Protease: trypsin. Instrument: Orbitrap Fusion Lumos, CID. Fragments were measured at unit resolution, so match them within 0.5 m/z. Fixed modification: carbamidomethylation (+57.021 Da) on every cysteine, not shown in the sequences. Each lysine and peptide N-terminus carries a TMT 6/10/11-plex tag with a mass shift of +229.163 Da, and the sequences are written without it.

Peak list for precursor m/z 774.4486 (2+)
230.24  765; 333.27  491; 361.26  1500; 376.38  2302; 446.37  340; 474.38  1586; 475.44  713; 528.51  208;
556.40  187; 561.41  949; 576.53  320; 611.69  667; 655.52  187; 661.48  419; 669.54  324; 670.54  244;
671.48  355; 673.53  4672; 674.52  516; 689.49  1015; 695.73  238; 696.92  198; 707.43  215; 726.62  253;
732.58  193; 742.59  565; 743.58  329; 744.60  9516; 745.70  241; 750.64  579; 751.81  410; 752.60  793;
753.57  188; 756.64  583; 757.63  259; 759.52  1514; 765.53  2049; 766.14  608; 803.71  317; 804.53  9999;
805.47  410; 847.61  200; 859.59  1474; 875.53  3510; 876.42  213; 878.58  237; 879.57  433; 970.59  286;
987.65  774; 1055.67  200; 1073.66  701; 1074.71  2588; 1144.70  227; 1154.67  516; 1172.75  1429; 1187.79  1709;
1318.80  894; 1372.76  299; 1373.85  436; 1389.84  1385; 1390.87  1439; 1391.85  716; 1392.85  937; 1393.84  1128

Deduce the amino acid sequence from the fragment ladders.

Neutral precursor mass: 1546.883 Da, from m/z 774.4486 at charge 2+.

Start at 19.018 (water plus a proton) and follow the y series from the C-terminus:
y1 376.38: +357.36 = K(+229.16)
y2 475.44: +99.06 = V
y3 576.53: +101.09 = T
y4 673.53: +97.00 = P
y5 744.60: +71.07 = A
y6 859.59: +114.99 = D
y7 987.65: +128.06 = Q
y8 1074.71: +87.06 = S
y9 1187.79: +113.08 = L/I
From the last y ion up to MH+: 360.10 = M with the terminal +229.16

Reading from the N-terminal end, the b series starts at a proton (1.007):
b1 361.26: +360.25 = M with the terminal +229.16
b2 474.38: +113.12 = L/I
b3 561.41: +87.03 = S
b4 689.49: +128.08 = Q
b5 804.53: +115.04 = D
b6 875.53: +71.00 = A
b8 1073.66: +198.13 = tentatively P + T, or V + V, order unknown
b9 1172.75: +99.09 = V
Last b ion to MH+ minus water: 357.13 = K(+229.16)

Peptide match MLSQDAPTVK; calc. mass 1546.879 Da. The steps do not tell L from I, so the letters chosen there are not shown by the ladders.

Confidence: 99%
Marked peaks: y1 at 376.38; y2 at 475.44; y3 at 576.53; y4 at 673.53; y5 at 744.60; y6 at 859.59; y7 at 987.65; y8 at 1074.71; y9 at 1187.79; b1 at 361.26; b2 at 474.38; b3 at 561.41; b4 at 689.49; b5 at 804.53; b6 at 875.53; b8 at 1073.66; b9 at 1172.75; y4-H2O at 655.52; y5-H2O at 726.62; y7-NH3 at 970.59; b4-H2O at 671.48; b8-H2O at 1055.67; b9-H2O at 1154.67; a1 at 333.27; a2 at 446.37; a4 at 661.48; a6 at 847.61; a9 at 1144.70; parent-H2O^2+ at 765.53; y4 13C at 674.52; y5 13C at 745.70; b5 13C at 805.47; b6 13C at 876.42